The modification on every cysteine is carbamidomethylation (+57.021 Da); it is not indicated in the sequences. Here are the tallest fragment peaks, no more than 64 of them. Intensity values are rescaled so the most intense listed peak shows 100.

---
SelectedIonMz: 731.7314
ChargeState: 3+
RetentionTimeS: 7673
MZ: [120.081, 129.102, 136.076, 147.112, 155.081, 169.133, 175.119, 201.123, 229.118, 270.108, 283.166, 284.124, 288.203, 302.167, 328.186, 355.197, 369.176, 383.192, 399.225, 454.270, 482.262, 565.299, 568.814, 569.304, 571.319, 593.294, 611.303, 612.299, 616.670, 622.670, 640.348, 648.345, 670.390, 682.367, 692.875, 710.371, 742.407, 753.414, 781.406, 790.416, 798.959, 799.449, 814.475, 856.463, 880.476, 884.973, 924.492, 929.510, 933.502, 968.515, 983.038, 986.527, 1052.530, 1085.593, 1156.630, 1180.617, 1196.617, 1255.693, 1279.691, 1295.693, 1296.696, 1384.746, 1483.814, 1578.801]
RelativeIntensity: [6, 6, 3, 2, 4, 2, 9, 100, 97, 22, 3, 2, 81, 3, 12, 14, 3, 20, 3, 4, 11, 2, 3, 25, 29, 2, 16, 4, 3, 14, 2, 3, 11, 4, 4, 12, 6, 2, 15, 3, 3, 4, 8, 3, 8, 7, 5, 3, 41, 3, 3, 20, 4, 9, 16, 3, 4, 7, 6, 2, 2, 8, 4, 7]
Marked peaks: no assignments
Peptide call: unassigned

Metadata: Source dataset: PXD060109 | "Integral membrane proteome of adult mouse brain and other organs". Species: Mus musculus. Proteins were subjected to digestion with trypsin.